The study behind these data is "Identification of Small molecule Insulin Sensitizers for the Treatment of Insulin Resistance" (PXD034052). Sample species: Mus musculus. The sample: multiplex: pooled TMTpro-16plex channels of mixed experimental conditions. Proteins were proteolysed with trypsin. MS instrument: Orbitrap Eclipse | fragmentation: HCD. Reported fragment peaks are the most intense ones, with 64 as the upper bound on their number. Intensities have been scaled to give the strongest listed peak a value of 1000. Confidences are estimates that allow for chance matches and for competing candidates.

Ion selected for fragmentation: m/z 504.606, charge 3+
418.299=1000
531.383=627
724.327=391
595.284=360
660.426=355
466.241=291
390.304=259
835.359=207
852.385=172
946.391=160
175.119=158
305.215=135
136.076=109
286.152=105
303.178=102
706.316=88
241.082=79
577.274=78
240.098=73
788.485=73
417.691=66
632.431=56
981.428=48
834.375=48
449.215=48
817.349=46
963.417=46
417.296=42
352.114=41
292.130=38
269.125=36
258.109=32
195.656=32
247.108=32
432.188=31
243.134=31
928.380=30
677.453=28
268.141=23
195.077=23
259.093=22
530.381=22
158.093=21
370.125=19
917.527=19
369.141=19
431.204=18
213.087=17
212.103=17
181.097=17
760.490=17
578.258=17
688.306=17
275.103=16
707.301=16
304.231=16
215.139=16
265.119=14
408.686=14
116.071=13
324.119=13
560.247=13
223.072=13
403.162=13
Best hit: [+304.2071]-ILEQEEYQR [0.99]
Molecular formula: C60[13C]7H107N15[15N]2O22
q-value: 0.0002
Peptide ends: one end was not made by the enzyme
Peak annotations: b1 = 418.30, b2 = 531.38, y5 = 724.33, y4 = 595.28, b3 = 660.43, y3 = 466.24, a1 = 390.30, y6-NH3 = 835.36, y6 = 852.39, y1 = 175.12, cleaved tag = 305.22, imm. Y = 136.08, y2-NH3 = 286.15, y2 = 303.18, y5-H2O = 706.32, int EE-H2O = 241.08, y4-H2O = 577.27, int EQ-H2O = 240.10, b4 = 788.49, y6-H2O 2+ = 417.69, a3 = 632.43, y7 = 981.43, y6-H2O = 834.38, y3-NH3 = 449.22, y7-H2O = 963.42, int YQ = 292.13, int EQ = 258.11, int LE = 243.13, int EE = 259.09, y1-NH3 = 158.09, b5 = 917.53, a4 = 760.49, y4-NH3 = 578.26, y5-NH3 = 707.30, int LE-CO = 215.14